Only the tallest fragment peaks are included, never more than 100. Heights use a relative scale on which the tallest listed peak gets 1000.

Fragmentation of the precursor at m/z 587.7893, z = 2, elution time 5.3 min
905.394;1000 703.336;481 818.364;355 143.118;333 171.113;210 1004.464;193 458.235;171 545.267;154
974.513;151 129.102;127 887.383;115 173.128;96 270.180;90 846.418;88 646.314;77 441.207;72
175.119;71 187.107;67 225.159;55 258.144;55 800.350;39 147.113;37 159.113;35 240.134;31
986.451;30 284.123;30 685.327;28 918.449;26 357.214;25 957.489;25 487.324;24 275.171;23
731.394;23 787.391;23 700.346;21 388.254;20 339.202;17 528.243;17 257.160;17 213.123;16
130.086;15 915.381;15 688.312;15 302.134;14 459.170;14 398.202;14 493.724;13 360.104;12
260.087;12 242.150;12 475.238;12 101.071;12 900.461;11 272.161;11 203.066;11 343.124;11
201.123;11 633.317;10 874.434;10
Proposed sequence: GLVSDGTSPGER
Estimated confidence: very strong, 99%
Modifications: none
Molecular formula: C47H79N15O20
Precursor mass error: +1.2 ppm
Matched intensity: 78%
Bonds covered: 8 of 11
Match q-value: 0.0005
Order not shown by the fragments: G1-L2, P9-E11
Marked peaks: a2 = 143.118; int. VS-CO = 159.113; b2 = 171.113; y1 = 175.119; int. VS = 187.107; int. SD = 203.066; int. SDG = 260.087; b3 = 270.180; int. PGE = 284.123; int. VSD = 302.134; b4-H2O = 339.202; b4 = 357.214; y4-NH3 = 441.207; y4 = 458.235; y5-NH3 = 528.243; y5 = 545.267; y6 = 646.314; y7-H2O = 685.327; y7 = 703.336; y8-H2O = 800.350; y8 = 818.364; y9-H2O = 887.383; y9 = 905.394; y10-H2O = 986.451; y10 = 1004.464

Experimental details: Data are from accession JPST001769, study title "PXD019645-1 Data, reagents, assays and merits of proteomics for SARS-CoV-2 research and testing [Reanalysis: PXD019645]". Protease: trypsin. Source instrument: Orbitrap Fusion Lumos.